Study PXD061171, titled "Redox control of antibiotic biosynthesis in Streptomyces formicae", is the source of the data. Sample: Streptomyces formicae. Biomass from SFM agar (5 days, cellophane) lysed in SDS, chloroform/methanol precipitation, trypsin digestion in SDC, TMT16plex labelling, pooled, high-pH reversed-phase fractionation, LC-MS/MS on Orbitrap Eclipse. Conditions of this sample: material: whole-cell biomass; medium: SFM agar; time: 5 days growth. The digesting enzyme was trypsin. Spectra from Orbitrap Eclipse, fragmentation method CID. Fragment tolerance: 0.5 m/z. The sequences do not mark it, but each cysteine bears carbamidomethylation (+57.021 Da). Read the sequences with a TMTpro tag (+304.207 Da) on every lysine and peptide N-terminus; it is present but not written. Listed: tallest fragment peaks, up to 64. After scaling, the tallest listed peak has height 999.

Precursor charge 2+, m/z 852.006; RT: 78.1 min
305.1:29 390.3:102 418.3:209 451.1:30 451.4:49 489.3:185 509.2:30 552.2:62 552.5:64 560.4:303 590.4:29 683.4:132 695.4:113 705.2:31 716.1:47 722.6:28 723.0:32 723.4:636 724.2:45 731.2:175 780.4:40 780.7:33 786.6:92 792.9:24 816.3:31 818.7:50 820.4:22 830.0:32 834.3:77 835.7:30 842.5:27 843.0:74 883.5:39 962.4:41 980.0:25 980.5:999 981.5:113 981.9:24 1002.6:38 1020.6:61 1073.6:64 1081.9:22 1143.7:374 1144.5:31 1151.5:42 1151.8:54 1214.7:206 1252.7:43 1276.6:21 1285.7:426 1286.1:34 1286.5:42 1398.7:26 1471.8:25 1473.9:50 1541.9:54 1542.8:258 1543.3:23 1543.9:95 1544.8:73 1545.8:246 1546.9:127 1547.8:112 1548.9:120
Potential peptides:
* IAAYPSLMTK: 99%
Mods: only the fixed ones
Protein: Zinc carboxypeptidase (KY5_5133c, A0A291QEK4)
Location: 141-150
Organism: Streptomyces formicae
Order taken from the database: S6-L7
Identified fragments:
ion	m/z
y6	980.5
b4	723.4
y9	1285.7
y7	1143.7
b3	560.4
b1	418.3
y8	1214.7
b2	489.3
y3	683.4
a4	695.4
y6 iso1	981.5
a1	390.3
prec-H2O(2+)	843.0
b7	1020.6
b8	1151.8
y1	451.4
b9	1252.7
y5	883.5
b7-H2O	1002.6
y7 iso1	1144.5
b5	820.4